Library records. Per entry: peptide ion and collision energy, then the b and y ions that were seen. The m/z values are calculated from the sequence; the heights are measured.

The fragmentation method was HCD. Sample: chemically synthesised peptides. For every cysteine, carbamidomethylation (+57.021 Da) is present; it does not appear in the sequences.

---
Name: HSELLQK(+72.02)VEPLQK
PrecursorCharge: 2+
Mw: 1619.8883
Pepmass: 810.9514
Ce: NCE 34
ms2:
- [147.11, 347, "y1"]
- [225.10, 506, "b2"]
- [275.17, 228, "y2"]
- [354.14, 303, "b3"]
- [357.21, 50, "y6^2"]
- [388.26, 114, "y3"]
- [454.75, 193, "b7^2"]
- [467.22, 817, "b4"]
- [485.31, 999, "y4"]
- [504.28, 38, "b8^2"]
- [580.31, 265, "b5"]
- [614.35, 215, "y5"]
- [708.37, 391, "b6"]
- [713.42, 108, "y6"]
- [908.48, 626, "b7"]
- [913.54, 171, "y7"]
- [1007.55, 298, "b8"]
- [1041.59, 91, "y8"]
- [1136.59, 522, "b9"]
- [1154.68, 112, "y9"]
- [1346.73, 92, "b11"]
- [1396.80, 161, "y11"]
- [1483.84, 108, "y12"]

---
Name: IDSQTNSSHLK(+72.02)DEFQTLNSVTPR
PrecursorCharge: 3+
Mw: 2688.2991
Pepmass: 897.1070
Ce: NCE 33
ms2:
- [175.12, 304, "y1"]
- [229.12, 501, "b2"]
- [272.17, 450, "y2"]
- [316.15, 89, "b3"]
- [373.22, 312, "y3"]
- [444.21, 46, "b4"]
- [472.29, 141, "y4"]
- [559.32, 346, "y5"]
- [673.36, 891, "y6"]
- [699.83, 52, "b12^2"]
- [786.45, 699, "y7"]
- [887.49, 999, "y8"]
- [928.98, 96, "y15^2"]
- [970.42, 110, "b9"]
- [1015.55, 402, "y9"]
- [1016.01, 54, "y17^2"]
- [1073.03, 131, "y18^2"]
- [1083.51, 203, "b10"]
- [1123.56, 198, "y19^2"]
- [1162.62, 310, "y10"]
- [1231.10, 233, "y21^2"]
- [1283.62, 128, "b11"]
- [1288.61, 158, "y22^2"]
- [1291.66, 137, "y11"]
- [1398.65, 104, "b12"]
- [1406.69, 300, "y12"]
- [1527.69, 121, "b13"]
- [1606.81, 211, "y13"]
- [1674.76, 70, "b14"]
- [1719.89, 141, "y14"]

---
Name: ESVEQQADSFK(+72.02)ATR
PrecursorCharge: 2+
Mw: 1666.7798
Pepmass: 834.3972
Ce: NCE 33
ms2:
- [175.12, 217, "y1"]
- [217.08, 165, "b2"]
- [276.17, 172, "y2"]
- [316.15, 162, "b3"]
- [347.20, 347, "y3"]
- [445.19, 72, "b4"]
- [547.32, 235, "y4"]
- [573.25, 35, "b5"]
- [694.39, 200, "y5"]
- [781.42, 548, "y6"]
- [896.45, 745, "y7"]
- [967.48, 999, "y8"]
- [1095.54, 838, "y9"]
- [1223.60, 514, "y10"]
- [1352.64, 308, "y11"]

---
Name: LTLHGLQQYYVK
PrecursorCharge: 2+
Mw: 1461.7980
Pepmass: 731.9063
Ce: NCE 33
ms2:
- [147.11, 555, "y1"]
- [215.14, 167, "b2"]
- [246.18, 333, "y2"]
- [409.24, 244, "y3"]
- [446.26, 158, "b8^2"]
- [465.28, 167, "b4"]
- [522.30, 111, "b5"]
- [527.79, 94, "b9^2"]
- [568.30, 859, "y9^2"]
- [572.31, 167, "y4"]
- [624.84, 143, "y10^2"]
- [635.39, 89, "b6"]
- [675.36, 114, "y11^2"]
- [700.37, 76, "y5"]
- [763.45, 137, "b7"]
- [828.43, 140, "y6"]
- [891.50, 459, "b8"]
- [941.51, 174, "y7"]
- [998.53, 999, "y8"]
- [1054.57, 392, "b9"]
- [1135.59, 314, "y9"]
- [1217.63, 240, "b10"]
- [1248.67, 84, "y10"]
- [1316.70, 55, "b11"]

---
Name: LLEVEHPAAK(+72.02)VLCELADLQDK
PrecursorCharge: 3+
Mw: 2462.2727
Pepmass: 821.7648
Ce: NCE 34
ms2:
- [147.11, 147, "y1"]
- [227.18, 530, "b2"]
- [262.14, 300, "y2"]
- [356.22, 134, "b3"]
- [390.20, 299, "y3"]
- [455.29, 35, "b4"]
- [503.28, 606, "y4"]
- [580.82, 328, "b10^2"]
- [584.33, 63, "b5"]
- [618.31, 561, "y5"]
- [630.35, 123, "b11^2"]
- [689.35, 865, "y6"]
- [721.39, 363, "b6"]
- [802.43, 698, "y7"]
- [889.48, 104, "b8"]
- [931.47, 602, "y8"]
- [960.51, 356, "b9"]
- [1160.63, 999, "b10"]
- [1259.70, 809, "b11"]
- [1372.78, 263, "b12"]

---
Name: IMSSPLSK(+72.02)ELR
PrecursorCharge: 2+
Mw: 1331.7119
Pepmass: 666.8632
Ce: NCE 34
ms2:
- [175.12, 201, "y1"]
- [245.13, 186, "b2"]
- [288.20, 69, "y2"]
- [332.16, 50, "b3"]
- [417.25, 24, "y3"]
- [419.20, 10, "b4"]
- [457.77, 212, "y7^2"]
- [501.28, 23, "y8^2"]
- [516.25, 14, "b5"]
- [617.36, 50, "y4"]
- [704.39, 195, "y5"]
- [817.48, 104, "y6"]
- [914.53, 661, "y7"]
- [1001.56, 204, "y8"]
- [1088.59, 999, "y9"]
- [1219.64, 164, "y10"]

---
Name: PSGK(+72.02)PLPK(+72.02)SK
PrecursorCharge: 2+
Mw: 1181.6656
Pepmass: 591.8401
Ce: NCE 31
ms2:
- [147.11, 178, "y1"]
- [185.09, 194, "b2"]
- [234.14, 105, "y2"]
- [242.11, 110, "b3"]
- [270.14, 6, "b5^2"]
- [371.23, 12, "y6^2"]
- [375.21, 57, "b7^2"]
- [434.26, 42, "y3"]
- [442.23, 528, "b4"]
- [471.29, 44, "y7^2"]
- [475.27, 7, "b8^2"]
- [499.80, 11, "y8^2"]
- [531.31, 793, "y4"]
- [539.28, 29, "b5"]
- [543.31, 10, "y9^2"]
- [644.40, 35, "y5"]
- [652.37, 97, "b6"]
- [741.45, 999, "y6"]
- [749.42, 16, "b7"]
- [941.57, 37, "y7"]
- [949.54, 10, "b8"]
- [998.59, 147, "y8"]
- [1036.57, 13, "b9"]
- [1085.62, 107, "y9"]

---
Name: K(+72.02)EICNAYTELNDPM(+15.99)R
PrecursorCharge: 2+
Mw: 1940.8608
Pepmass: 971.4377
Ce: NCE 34
ms2:
- [175.12, 285, "y1"]
- [330.17, 999, "b2"]
- [419.21, 944, "y3"]
- [443.25, 569, "b3"]
- [534.23, 49, "y4"]
- [648.28, 106, "y5"]
- [761.36, 148, "y6"]
- [890.40, 121, "y7"]
- [991.45, 300, "y8"]
- [1154.51, 209, "y9"]
- [1225.55, 140, "y10"]
- [1339.59, 85, "y11"]

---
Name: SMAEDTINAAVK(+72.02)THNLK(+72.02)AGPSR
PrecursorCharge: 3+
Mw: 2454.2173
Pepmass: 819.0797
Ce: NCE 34
ms2:
- [175.12, 669, "y1"]
- [219.08, 999, "b2"]
- [290.12, 349, "b3"]
- [416.23, 275, "y4"]
- [419.16, 120, "b4"]
- [487.26, 341, "y5"]
- [526.29, 102, "y9^2"]
- [576.81, 119, "y10^2"]
- [676.87, 334, "y11^2"]
- [687.38, 292, "y6"]
- [726.40, 167, "y12^2"]
- [761.92, 385, "y13^2"]
- [797.44, 312, "y14^2"]
- [800.46, 206, "y7"]
- [854.46, 729, "y15^2"]
- [911.00, 142, "y16^2"]
- [914.51, 431, "y8"]
- [961.53, 146, "y17^2"]
- [1019.04, 169, "y18^2"]
- [1051.56, 535, "y9"]
- [1083.56, 130, "y19^2"]
- [1103.50, 79, "b11"]
- [1119.08, 110, "y20^2"]
- [1152.61, 715, "y10"]
- [1352.73, 658, "y11"]
- [1451.80, 331, "y12"]
- [1522.83, 221, "y13"]
- [1593.87, 83, "y14"]
- [1707.91, 106, "y15"]

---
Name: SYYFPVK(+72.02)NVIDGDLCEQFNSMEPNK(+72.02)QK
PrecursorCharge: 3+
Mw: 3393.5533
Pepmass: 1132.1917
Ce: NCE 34
ms2:
- [147.11, 96, "y1"]
- [251.10, 315, "b2"]
- [275.17, 86, "y2"]
- [414.17, 261, "b3"]
- [475.29, 188, "y3"]
- [561.23, 43, "b4"]
- [589.33, 57, "y4"]
- [686.38, 999, "y5"]
- [815.43, 180, "y6"]
- [946.47, 164, "y7"]
- [957.47, 89, "b7"]
- [1033.50, 220, "y8"]
- [1147.54, 222, "y9"]
- [1170.58, 98, "b9"]
- [1294.61, 178, "y10"]
- [1369.14, 72, "y22^2"]
- [1551.71, 54, "y12"]

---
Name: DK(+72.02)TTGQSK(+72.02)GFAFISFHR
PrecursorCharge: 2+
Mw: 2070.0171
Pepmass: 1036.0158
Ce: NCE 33
ms2:
- [175.12, 692, "y1"]
- [312.18, 336, "y2"]
- [316.15, 779, "b2"]
- [417.20, 512, "b3"]
- [459.25, 225, "y3"]
- [546.28, 999, "y4"]
- [641.34, 41, "y10^2"]
- [659.36, 353, "y5"]
- [777.40, 32, "y13^2"]
- [806.43, 464, "y6"]
- [877.47, 551, "y7"]
- [1024.54, 247, "y8"]
- [1081.56, 859, "y9"]
- [1281.67, 284, "y10"]
- [1368.71, 536, "y11"]
- [1496.76, 97, "y12"]
- [1553.79, 181, "y13"]
- [1654.83, 129, "y14"]

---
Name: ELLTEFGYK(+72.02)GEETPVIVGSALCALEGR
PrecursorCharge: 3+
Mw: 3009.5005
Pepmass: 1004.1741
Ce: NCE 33
ms2:
- [175.12, 236, "y1"]
- [181.10, 25, "y3^2"]
- [232.14, 713, "y2"]
- [243.13, 515, "b2"]
- [356.22, 144, "b3"]
- [361.18, 505, "y3"]
- [457.27, 104, "b4"]
- [474.27, 265, "y4"]
- [545.30, 419, "y5"]
- [586.31, 157, "b5"]
- [733.38, 244, "b6"]
- [785.37, 65, "b13^2"]
- [790.40, 49, "b7"]
- [953.46, 198, "b8"]
- [989.51, 50, "b17^2"]
- [1033.51, 999, "y10"]
- [1153.58, 267, "b9"]
- [1153.59, 267, "b21^2"]
- [1210.60, 82, "b10"]
- [1339.64, 138, "b11"]
- [1468.68, 122, "b12"]
- [1569.73, 247, "b13"]
- [1765.85, 76, "b15"]

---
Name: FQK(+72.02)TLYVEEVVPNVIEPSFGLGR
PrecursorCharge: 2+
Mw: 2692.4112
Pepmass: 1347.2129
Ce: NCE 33
ms2:
- [175.12, 31, "y1"]
- [232.14, 33, "y2"]
- [276.13, 107, "b2"]
- [345.22, 9, "y3"]
- [402.25, 45, "y4"]
- [476.25, 148, "b3"]
- [549.31, 31, "y5"]
- [577.30, 64, "b4"]
- [636.35, 15, "y6"]
- [690.38, 45, "b5"]
- [733.40, 520, "y7"]
- [742.42, 7, "y14^2"]
- [753.40, 4, "b12^2"]
- [853.45, 45, "b6"]
- [862.44, 116, "y8"]
- [952.51, 37, "b7"]
- [975.53, 94, "y9"]
- [1029.54, 9, "b17^2"]
- [1074.59, 35, "y10"]
- [1081.56, 14, "b8"]
- [1188.64, 30, "y11"]
- [1210.60, 27, "b9"]
- [1285.69, 999, "y12"]
- [1309.67, 15, "b10"]
- [1384.76, 272, "y13"]
- [1483.83, 112, "y14"]
- [1612.87, 85, "y15"]
- [1741.91, 140, "y16"]
- [1840.98, 97, "y17"]